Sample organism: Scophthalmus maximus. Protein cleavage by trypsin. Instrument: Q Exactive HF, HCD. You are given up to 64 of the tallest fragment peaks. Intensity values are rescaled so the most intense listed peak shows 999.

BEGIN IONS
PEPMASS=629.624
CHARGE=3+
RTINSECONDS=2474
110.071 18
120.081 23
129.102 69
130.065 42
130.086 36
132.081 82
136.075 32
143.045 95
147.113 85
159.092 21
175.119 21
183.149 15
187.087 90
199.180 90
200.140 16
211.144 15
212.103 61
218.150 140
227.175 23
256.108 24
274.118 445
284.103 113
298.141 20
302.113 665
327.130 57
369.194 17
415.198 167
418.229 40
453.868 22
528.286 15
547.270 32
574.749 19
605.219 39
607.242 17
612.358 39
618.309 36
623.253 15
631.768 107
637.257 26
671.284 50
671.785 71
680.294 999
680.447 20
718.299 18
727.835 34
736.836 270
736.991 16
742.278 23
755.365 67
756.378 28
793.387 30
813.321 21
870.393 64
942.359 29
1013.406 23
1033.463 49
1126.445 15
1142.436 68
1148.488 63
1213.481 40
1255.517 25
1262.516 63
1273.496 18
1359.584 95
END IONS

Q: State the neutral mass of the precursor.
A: By the relation M = (m/z − 1.00728) × 3, M is 1885.850 Da.

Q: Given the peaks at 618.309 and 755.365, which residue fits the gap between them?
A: The step is 137.056; histidine (H) has residue mass 137.059 and matches it.

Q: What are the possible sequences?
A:
#1 DWILPNDYDHAEAEAK (high)

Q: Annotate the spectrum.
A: 110.071 H immonium, 129.102 y1-H2O+, 130.086 y1-NH3+, 136.075 Y immonium, 147.113 y1+, 159.092 W immonium, 183.149 int(LP-CO), 199.180 int(IL-CO), 200.140 y2-H2O+, 211.144 int(LP), 212.103 int(PN), 218.150 y2+, 227.175 int(IL), 274.118 a2+, 284.103 b2-H2O+, 302.113 b2+, 327.130 int(PND), 415.198 b3+, 418.229 y4+, 528.286 b4+, 547.270 y5+, 574.749 y10++, 605.219 int(PNDYD), 618.309 y6+, 623.253 y11-NH3++, 631.768 y11++, 671.284 y12-H2O++, 671.785 y12-NH3++, 680.294 y12++, 727.835 y13-H2O++, 736.836 y13++, 742.278 int(PNDYDH), 755.365 y7+, 793.387 y14++, 870.393 y8+, 1033.463 y9+, 1148.488 y10+, 1262.516 y11+, 1359.584 y12+

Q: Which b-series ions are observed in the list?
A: b2, b3 and b4.

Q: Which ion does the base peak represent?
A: It is y12++ at m/z 680.294: the last 12 residues (PNDYDHAEAEAK), charge 2+.